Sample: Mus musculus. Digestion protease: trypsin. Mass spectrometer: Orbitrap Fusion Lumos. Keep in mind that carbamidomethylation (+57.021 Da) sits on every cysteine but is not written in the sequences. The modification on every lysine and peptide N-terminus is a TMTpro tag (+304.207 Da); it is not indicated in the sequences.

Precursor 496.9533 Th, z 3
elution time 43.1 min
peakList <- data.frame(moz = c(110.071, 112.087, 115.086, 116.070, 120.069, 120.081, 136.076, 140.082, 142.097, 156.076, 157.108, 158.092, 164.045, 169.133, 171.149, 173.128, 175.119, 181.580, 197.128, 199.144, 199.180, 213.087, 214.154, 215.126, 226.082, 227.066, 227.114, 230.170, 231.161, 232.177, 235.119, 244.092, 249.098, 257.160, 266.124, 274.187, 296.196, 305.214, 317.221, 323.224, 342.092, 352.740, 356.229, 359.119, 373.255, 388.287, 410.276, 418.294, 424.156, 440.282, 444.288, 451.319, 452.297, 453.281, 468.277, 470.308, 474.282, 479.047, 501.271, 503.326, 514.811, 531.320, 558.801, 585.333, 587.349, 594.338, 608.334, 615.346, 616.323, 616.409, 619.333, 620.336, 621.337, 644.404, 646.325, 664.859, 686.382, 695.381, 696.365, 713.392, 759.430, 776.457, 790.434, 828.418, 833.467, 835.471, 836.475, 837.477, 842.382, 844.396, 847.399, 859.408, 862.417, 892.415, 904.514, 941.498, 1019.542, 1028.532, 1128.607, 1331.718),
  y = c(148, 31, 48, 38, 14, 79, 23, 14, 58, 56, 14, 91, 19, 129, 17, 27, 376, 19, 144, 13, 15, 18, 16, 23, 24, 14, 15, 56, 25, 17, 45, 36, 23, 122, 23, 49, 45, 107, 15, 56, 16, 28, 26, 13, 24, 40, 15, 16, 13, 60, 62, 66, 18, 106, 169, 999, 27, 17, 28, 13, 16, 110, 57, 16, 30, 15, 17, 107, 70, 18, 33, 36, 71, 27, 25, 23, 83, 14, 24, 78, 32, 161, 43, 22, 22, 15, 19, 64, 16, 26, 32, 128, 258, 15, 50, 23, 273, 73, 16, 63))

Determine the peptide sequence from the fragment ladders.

A neutral mass of 1487.838 Da follows from the precursor at m/z 496.9533 with charge 3+.

For the y series, read from the C-terminus and start from water plus a proton (19.018):
y1 175.119: +156.101 = R
y2 274.187: +99.068 = V
y3 373.255: +99.068 = V
y4 470.308: +97.053 = P
y5 585.333: +115.025 = D
y6 713.392: +128.059 = Q
y7 828.418: +115.026 = D
y8 941.498: +113.080 = L/I
y9 1028.532: +87.034 = S
Beyond the last y ion, up to the whole peptide (MH+): 460.31 = R with the terminal +304.21

b ladder, starting at 1.007 for a proton, read from the N-terminus:
b(n) 776.457: +775.450 = a gap (residues unknown)
b(n) 904.514: +128.057 = Q
b(n) 1019.542: +115.028 = D

The matched sequence, RSLDQDPVVR, has a theoretical mass of 1487.838 Da. The steps do not tell L from I, so the letters chosen there are not shown by the ladders.

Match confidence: near certain, 99%
Matched peaks:
y1	175.12
y2	274.19
y3	373.26
y4	470.31
y5	585.33
y6	713.39
y7	828.42
y8	941.50
y9	1028.53
b1++	231.16
b4	776.46
b5	904.51
b6	1019.54
b7++	558.80
b8++	608.33
y1-H2O	157.11
y1-NH3	158.09
y2-NH3	257.16
y3-NH3	356.23
y4-H2O	452.30
y4-NH3	453.28
y6-H2O	695.38
y6-NH3	696.37
b2-NH3	531.32
b3-NH3	644.40
b4-NH3	759.43
b6-H2O++	501.27
int. PV-CO	169.13
int. VV-CO	171.15
int. PV	197.13
int. VV	199.14
int. DP	213.09
int. DQ	244.09
int. PVV	296.20
int. DQD	359.12
Imm-R-NH3	112.09
intact tag	305.21